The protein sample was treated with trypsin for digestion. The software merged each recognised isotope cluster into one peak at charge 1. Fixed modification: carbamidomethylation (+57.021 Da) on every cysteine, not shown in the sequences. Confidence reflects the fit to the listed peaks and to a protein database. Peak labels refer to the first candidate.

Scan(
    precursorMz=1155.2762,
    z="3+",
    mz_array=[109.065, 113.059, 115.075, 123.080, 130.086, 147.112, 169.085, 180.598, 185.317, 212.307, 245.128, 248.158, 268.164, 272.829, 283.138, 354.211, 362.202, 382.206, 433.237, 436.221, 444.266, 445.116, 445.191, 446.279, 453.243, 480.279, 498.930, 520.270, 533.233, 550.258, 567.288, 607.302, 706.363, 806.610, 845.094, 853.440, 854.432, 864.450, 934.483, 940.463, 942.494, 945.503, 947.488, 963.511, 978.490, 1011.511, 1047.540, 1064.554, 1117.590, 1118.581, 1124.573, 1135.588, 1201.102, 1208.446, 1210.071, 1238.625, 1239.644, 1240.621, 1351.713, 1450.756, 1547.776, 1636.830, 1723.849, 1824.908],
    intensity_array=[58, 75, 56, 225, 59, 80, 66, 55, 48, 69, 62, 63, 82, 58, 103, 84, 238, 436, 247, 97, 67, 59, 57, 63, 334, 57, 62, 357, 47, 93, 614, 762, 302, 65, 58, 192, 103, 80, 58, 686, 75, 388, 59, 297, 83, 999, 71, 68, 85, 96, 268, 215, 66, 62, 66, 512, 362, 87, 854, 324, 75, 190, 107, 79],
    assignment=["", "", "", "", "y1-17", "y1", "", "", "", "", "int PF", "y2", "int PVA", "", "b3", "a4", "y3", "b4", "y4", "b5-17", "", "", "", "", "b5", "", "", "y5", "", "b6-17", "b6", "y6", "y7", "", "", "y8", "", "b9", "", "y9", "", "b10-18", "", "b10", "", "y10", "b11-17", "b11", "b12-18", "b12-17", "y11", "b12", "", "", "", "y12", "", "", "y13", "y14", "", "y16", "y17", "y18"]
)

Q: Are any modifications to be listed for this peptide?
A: No.

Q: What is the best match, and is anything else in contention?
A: ANPVANPVTVTAPFIFTSGEVINLASFVSSANTK - near certain